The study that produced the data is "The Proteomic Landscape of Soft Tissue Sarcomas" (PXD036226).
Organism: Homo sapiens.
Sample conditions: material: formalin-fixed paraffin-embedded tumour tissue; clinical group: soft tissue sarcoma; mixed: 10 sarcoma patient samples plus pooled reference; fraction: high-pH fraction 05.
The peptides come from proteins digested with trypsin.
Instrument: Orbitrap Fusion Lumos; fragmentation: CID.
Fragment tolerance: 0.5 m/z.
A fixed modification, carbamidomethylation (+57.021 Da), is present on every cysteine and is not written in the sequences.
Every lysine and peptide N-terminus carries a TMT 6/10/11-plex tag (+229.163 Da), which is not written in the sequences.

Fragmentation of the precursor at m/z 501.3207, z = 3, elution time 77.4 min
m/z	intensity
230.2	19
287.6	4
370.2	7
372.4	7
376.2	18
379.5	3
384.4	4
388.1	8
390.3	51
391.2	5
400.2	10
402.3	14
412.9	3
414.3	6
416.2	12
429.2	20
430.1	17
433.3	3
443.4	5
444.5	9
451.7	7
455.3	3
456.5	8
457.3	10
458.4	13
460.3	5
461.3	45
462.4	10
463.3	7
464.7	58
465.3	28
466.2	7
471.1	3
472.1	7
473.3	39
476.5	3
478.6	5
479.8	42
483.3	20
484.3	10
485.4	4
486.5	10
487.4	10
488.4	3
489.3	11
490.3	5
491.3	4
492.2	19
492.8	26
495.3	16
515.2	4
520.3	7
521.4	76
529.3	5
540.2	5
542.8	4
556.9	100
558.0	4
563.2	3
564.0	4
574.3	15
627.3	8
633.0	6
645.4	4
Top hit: QSISLASLPK
Probability: 65%
Measured neutral mass: 1500.940 Da
Marked peaks:
- y1, 376.2
- y6^2, 429.2
- y2, 473.3
- b4-18, 627.3
- b4, 645.4